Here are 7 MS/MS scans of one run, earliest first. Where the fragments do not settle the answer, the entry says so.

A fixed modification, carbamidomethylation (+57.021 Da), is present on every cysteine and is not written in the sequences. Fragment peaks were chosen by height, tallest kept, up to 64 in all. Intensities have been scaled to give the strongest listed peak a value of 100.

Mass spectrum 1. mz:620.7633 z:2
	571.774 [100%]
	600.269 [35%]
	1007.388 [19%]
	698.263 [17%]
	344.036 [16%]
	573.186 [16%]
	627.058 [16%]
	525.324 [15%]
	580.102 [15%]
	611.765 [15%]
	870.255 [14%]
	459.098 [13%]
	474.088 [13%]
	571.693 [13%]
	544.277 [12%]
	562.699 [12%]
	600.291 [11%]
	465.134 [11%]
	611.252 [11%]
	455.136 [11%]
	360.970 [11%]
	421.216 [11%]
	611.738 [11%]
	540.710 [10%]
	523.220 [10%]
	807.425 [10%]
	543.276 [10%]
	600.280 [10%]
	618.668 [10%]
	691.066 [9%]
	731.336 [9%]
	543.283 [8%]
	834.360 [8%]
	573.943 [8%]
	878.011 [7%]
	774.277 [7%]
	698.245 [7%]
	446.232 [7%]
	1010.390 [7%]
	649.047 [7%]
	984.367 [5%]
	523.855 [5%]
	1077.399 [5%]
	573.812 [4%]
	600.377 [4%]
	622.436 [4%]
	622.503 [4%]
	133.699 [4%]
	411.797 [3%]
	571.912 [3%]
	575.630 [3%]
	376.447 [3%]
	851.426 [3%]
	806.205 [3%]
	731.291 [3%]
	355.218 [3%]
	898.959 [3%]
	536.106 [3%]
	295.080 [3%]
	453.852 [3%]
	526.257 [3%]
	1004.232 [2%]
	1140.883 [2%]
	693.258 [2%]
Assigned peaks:
446.232  y4
543.276  y5
698.245  b6
1007.388  b9
526.257  y5-NH3
693.258  y6-NH3
600.269  b6-H3PO4
1077.399  b10-NH3
571.774  precursor-H3PO4^2
611.765  precursor-H2O^2
Best match: RTEGSS(+79.97)PPDSK (tentative, 60%) or RTEGS(+79.97)SPPDSK (doubtful, 20%) or RT(+79.97)EGSSPPDSK (doubtful, 5%)
Localization is not certain.
Source protein: Isoform 3 of Ligand-dependent corepressor (LCOR, Q96JN0-3)
Residues: 1401-1411
Neutral mass: 1239.512 Da

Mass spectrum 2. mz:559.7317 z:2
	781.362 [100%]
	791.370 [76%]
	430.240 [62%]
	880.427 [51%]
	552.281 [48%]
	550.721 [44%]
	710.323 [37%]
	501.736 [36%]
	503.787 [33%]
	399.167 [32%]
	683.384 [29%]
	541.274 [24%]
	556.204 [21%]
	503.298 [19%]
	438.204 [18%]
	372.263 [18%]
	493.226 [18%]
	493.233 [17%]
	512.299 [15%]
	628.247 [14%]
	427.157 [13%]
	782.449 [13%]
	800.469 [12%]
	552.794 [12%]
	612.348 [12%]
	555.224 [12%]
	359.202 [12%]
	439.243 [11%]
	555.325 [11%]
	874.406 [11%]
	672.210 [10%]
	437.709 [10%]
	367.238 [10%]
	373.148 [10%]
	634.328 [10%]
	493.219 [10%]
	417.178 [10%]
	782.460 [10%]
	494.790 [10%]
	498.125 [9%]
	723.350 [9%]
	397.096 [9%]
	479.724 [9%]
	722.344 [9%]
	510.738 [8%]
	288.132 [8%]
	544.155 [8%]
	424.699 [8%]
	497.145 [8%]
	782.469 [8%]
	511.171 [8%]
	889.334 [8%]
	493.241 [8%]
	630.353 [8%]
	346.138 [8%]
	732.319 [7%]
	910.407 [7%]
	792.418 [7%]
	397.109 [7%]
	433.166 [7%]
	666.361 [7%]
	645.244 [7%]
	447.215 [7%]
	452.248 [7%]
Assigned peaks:
359.202  y3
430.240  y4
722.344  y6
889.334  y7
397.109  b3
541.274  y5-H2O
791.370  y7-H3PO4
510.738  precursor-H3PO4^2
550.721  precursor-H2O^2
Best match: QTS(+79.97)YEASPR (fairly confident, 95%)
Modifications: phosphorylation on S3
Molecular formula: C43H68N13O20P
Calculated monoisotopic mass: 1117.4441 Da
Source protein: E3 ubiquitin-protein ligase RNF169 (RNF169, Q8NCN4)
Residues: 421-429
Neutral mass: 1117.449 Da

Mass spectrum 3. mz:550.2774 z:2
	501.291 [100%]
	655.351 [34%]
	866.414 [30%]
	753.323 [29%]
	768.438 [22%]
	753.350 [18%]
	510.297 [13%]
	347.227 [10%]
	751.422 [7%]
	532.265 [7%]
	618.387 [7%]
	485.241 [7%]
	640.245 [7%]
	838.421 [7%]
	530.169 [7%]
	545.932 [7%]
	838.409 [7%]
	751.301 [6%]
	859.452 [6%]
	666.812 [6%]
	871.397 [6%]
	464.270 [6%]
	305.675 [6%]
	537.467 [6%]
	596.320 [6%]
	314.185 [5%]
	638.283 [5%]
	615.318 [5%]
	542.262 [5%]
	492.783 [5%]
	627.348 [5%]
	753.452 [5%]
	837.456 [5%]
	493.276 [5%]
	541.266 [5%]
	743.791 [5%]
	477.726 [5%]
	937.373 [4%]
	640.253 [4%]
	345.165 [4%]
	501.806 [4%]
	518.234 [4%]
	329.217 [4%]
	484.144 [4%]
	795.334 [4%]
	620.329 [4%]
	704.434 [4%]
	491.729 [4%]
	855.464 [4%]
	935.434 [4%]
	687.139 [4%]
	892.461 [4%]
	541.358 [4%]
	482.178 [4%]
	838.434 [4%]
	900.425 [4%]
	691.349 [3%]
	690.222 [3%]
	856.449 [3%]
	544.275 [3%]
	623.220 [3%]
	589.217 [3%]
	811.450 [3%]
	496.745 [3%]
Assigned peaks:
347.227  y3
618.387  y6
482.178  b4
640.245  b6
753.323  b7
866.414  b8
329.217  y3-H2O
485.241  b5-H3PO4
542.262  b6-H3PO4
623.220  b6-NH3
655.351  b7-H3PO4
768.438  b8-H3PO4
855.464  b9-H3PO4
935.434  b9-H2O
838.421  a8
501.291  precursor-H3PO4^2
541.266  precursor-H2O^2
Best match: RGTS(+79.97)TGIISK (leaning, 70%) or RGT(+79.97)STGIISK (doubtful, 25%)
Localization is not certain.
Source protein: Serine/threonine-protein kinase MARK1 (MARK1, Q9P0L2)
Residues: 646-655
Neutral mass: 1098.540 Da

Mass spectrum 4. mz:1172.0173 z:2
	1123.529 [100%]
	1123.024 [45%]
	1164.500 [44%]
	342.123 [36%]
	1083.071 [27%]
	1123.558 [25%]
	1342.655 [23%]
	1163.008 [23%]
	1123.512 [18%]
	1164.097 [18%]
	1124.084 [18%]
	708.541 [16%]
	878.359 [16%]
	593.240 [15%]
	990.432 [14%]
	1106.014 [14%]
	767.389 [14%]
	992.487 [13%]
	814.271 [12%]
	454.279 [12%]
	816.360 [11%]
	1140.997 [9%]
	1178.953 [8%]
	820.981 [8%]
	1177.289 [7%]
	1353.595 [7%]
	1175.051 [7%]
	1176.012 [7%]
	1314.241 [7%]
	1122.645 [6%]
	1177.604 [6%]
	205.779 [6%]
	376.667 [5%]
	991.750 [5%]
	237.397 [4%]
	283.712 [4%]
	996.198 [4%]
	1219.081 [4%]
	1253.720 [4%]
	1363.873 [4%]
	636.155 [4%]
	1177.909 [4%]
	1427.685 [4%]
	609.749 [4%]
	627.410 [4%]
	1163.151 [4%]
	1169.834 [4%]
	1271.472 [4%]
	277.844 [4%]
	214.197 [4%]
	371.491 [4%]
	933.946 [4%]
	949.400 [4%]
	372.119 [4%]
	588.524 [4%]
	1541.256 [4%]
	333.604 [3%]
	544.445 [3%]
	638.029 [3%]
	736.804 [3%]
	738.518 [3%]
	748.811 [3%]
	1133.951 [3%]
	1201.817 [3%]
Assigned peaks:
342.123  y2
767.389  y6
992.487  y8
1353.595  y11
816.360  b8
990.432  b10
1342.655  y12-H3PO4
1123.024  precursor-H3PO4^2
1163.008  precursor-H2O^2
1123.529  precursor-H3PO4^2 M+1
Best match: LPQSSSSESSPPS(+79.97)PQPTKVS(+79.97)R (leaning, 65%) or LPQSSSSESSPPS(+79.97)PQPT(+79.97)KVSR (doubtful, 25%)
Localization is not certain.
Source protein: Serine/arginine repetitive matrix protein 2 (SRRM2, Q9UQ35)
Residues: 412-432
Neutral mass: 2342.020 Da

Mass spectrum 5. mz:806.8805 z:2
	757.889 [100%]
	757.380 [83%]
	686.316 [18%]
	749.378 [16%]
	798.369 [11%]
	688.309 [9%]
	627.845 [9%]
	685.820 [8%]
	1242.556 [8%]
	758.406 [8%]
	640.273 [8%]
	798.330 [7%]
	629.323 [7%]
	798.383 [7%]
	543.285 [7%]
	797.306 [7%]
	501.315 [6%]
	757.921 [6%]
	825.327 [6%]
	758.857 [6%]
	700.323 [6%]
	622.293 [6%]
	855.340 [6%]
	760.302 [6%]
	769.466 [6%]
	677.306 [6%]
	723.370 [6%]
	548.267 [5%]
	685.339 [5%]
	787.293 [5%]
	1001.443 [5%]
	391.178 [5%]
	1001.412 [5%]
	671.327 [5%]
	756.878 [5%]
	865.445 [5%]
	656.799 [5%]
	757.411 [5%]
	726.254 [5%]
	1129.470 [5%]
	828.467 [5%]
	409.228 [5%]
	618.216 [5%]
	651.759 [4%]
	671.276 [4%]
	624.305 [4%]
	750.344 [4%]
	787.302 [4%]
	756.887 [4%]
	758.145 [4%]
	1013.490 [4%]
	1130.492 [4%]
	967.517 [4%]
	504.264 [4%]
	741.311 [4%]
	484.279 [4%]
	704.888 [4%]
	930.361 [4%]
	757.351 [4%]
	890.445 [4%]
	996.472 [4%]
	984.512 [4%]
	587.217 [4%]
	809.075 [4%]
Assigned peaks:
391.178  y3
504.264  y4
1001.412  y8
1129.470  y9
1242.556  y10
685.820  y11^2
750.344  y12^2
484.279  b4
688.309  y6-H2O
677.306  y11-NH3^2
757.889  precursor-H3PO4^2
798.369  precursor-NH3^2
Best match: LEQIQS(+79.97)KDSLDEK (tentative, 50%) or LEQIQSKDS(+79.97)LDEK (tentative, 45%)
Localization is not certain.
Source protein: Activating transcription factor 7-interacting protein 1 (ATF7IP, Q6VMQ6)
Residues: 326-338
Neutral mass: 1611.746 Da

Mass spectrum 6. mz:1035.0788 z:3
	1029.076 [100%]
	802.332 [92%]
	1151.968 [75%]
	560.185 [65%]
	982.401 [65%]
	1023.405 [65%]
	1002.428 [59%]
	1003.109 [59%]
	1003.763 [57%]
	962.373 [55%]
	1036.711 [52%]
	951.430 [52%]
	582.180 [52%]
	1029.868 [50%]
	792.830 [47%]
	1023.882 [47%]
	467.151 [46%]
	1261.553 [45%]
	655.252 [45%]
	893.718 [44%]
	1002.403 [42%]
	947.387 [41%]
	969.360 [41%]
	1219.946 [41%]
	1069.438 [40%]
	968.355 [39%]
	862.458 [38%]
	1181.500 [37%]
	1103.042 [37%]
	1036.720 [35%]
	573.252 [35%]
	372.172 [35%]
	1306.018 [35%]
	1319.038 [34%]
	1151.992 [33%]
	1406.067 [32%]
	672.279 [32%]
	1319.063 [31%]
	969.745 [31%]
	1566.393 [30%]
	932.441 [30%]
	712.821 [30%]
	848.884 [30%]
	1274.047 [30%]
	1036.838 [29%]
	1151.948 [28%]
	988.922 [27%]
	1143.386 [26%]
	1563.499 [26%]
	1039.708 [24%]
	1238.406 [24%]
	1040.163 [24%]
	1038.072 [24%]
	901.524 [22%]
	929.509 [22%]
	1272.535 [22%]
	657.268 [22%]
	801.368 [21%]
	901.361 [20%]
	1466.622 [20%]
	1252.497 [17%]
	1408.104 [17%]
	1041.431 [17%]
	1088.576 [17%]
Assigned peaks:
467.151  y4
582.180  y5
968.355  y8
1181.500  y10
1151.968  y19^2
1272.535  y21^2
560.185  b5
1261.553  b21^2
1319.038  b22^2
1406.067  b24^2
655.252  b6-H2O
1002.428  precursor-H3PO4^3
1029.076  precursor-H2O^3
969.360  y8 M+1
Best match: EDEGEIQPENKEDS(+79.97)IENVRETDSSNC (fairly confident, 85%)
Modifications: phosphorylation on S14
Molecular formula: C118H188N35O59PS
Calculated monoisotopic mass: 3102.2245 Da
Source protein: Shootin-1 (SHTN1, A0MZ66)
Residues: 606-631
Neutral mass: 3102.215 Da

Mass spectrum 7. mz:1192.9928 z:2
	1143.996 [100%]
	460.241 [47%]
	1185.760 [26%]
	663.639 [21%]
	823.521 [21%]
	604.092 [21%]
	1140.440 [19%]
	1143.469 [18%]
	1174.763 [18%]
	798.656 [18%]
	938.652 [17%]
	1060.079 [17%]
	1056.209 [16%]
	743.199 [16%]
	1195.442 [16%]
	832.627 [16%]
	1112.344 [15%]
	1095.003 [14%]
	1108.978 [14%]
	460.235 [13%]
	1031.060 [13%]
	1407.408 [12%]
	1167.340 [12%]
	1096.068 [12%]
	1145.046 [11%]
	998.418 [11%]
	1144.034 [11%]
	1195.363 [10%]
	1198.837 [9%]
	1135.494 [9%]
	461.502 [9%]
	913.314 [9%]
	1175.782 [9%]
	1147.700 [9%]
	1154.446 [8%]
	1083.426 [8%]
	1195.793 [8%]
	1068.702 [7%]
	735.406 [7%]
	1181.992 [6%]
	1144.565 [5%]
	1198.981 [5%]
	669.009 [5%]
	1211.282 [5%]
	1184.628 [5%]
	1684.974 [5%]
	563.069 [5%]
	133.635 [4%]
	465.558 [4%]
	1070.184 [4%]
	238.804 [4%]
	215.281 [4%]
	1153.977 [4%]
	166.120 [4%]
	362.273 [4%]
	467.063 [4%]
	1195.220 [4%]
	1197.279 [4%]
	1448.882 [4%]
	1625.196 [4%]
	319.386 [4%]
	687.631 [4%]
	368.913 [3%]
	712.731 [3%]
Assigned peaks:
460.241  y4
735.406  y6
1143.469  y20^2
913.314  b8
1083.426  b10
1140.440  b11
1143.996  precursor-H3PO4^2
Best match: VIS(+79.97)DSESDIGGS(+79.97)DVEFKPDTK (tentative, 40%) or VISDS(+79.97)ESDIGGS(+79.97)DVEFKPDTK (doubtful, 25%) or VISDSES(+79.97)DIGGS(+79.97)DVEFKPDTK (doubtful, 25%)
Localization is not certain.
Source protein: DNA mismatch repair protein Msh6 (MSH6, P52701)
Residues: 250-270
Neutral mass: 2383.971 Da

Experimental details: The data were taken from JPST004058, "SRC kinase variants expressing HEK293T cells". Sample from Homo sapiens. The sample: strain: HEK293T; material: cell lysate; extract: TiO2 phosphopeptide enrichment. Digest: trypsin.